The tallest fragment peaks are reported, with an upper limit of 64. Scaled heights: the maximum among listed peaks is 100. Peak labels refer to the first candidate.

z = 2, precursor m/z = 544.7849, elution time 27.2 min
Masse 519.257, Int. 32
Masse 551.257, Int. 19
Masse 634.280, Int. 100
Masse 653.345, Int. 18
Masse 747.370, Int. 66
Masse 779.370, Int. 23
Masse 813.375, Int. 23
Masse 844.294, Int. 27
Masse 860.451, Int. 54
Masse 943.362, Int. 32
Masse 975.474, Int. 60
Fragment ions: y(5) 519.257, y(6) 634.280, y(7) 747.370, y(8) 860.451, y(9) 975.474
Top hit: IDLIDEAGSR
Conf.: 0.99
Modified residues: none; Molecular formula: C45H77N13O18; Backbone bonds with an ion: 5 of 9; Termini: one end was not made by the enzyme; Order taken from the database: E6-R10

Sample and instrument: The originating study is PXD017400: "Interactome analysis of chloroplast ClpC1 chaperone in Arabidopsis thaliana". Sample source (organism): Arabidopsis thaliana. Sample details: material: rosette leaf, StrepTactin affinity eluate. Digestion protease: trypsin. Acquired on Q Exactive.